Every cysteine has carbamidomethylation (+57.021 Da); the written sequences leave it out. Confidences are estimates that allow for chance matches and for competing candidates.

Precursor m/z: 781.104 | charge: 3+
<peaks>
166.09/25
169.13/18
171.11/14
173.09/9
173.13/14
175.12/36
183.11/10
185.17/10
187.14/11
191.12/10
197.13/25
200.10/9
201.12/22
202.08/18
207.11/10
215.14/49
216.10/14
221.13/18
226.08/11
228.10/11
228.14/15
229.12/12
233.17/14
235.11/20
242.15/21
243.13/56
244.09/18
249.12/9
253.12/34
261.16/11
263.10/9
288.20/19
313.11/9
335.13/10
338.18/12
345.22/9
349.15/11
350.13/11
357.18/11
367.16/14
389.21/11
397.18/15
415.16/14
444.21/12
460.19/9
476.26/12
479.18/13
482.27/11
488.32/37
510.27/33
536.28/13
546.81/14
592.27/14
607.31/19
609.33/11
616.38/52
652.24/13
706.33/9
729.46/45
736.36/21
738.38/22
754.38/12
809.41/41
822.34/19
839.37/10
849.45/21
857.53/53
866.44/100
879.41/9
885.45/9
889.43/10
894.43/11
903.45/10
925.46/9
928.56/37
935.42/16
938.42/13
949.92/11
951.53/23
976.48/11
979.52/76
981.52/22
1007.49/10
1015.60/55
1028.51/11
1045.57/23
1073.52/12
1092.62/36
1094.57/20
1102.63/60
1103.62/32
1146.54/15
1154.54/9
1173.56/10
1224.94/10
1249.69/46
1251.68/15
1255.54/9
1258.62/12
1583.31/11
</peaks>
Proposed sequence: ASTHIVEAGIIFSSAQLQSILR
Confidence in the match: 0.99
Modified residues: none
Bond coverage: 17 of 21
Residues whose order the peaks leave open: A1-H4, S19-I20
Fragment assignments:
ion	m/z
y1	175.12
y2	288.20
y4	488.32
y5	616.38
y6	729.46
y7	857.53
y8	928.56
y9	1015.60
y10	1102.63
y11	1249.69
b4	397.18
b5	510.27
b6	609.33
b7	738.38
b8	809.41
b9	866.44
b10	979.52
b11	1092.62
b11²⁺	546.81
a5	482.27
a10	951.53
int. AGI	242.15
int. VEAG	357.18

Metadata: The protease here was trypsin. Fragmentation mode: HCD.